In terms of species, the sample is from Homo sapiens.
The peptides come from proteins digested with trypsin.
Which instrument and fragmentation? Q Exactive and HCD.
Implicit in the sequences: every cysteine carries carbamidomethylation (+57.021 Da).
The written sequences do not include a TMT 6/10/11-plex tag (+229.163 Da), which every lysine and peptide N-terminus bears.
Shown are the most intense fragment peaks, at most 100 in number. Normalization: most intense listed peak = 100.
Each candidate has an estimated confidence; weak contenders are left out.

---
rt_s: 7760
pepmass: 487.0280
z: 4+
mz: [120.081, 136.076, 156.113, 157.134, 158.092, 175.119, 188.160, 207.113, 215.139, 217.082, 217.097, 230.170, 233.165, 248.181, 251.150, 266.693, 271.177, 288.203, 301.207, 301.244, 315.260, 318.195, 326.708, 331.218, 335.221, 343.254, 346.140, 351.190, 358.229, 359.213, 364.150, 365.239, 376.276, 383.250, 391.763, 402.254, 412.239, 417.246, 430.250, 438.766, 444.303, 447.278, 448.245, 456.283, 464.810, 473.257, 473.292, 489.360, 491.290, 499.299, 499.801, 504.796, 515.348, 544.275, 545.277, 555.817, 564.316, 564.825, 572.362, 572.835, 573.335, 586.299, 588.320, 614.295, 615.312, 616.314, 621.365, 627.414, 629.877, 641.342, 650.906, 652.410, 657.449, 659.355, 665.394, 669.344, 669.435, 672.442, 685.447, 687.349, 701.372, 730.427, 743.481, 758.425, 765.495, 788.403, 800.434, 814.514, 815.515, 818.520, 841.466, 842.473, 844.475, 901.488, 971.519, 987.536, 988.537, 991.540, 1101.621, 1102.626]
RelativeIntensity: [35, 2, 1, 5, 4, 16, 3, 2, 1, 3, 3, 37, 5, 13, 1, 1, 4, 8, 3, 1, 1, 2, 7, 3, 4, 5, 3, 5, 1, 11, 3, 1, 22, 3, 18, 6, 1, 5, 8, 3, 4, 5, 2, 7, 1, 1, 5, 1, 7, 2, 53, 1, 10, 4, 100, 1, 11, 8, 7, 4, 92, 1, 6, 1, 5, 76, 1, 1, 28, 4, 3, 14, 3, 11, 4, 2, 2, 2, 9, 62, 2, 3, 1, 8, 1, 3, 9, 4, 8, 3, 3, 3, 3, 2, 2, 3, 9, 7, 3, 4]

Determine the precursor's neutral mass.
1944.083 Da; that is (m/z − 1.00728) times 4.

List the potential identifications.
EADAALFSELHRK
Certainty: near certain, 99%
Lower-ranked matches: -

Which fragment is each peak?
376.276 = y1, 266.693 = y2^2+, 669.435 = y3, 335.221 = y3^2+, 391.763 = y4^2+, 456.283 = y5^2+, 499.801 = y6^2+, 573.335 = y7^2+, 629.877 = y8^2+, 665.394 = y9^2+, 758.425 = y11^2+, 359.213 = b1, 430.250 = b2, 545.277 = b3, 616.314 = b4, 687.349 = b5, 800.434 = b6, 515.348 = y2-NH3, 652.410 = y3-NH3, 326.708 = y3-NH3^2+, 765.495 = y4-NH3, 383.250 = y4-NH3^2+, 447.278 = y5-H2O^2+, 491.290 = y6-NH3^2+, 564.825 = y7-NH3^2+, 621.365 = y8-NH3^2+, 412.239 = b2-H2O, 669.344 = b5-H2O, 331.218 = a1, 402.254 = a2, 588.320 = a4, 659.355 = a5, 217.082 = SE internal, 251.150 = LH internal, 346.140 = FSE-H2O internal, 364.150 = FSE internal, 120.081 = Imm-F, 230.170 = cleaved tag

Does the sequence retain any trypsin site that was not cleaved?
Number missed: 1, directly after R12.

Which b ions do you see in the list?
b1, b2, b3, b4, b5 and b6.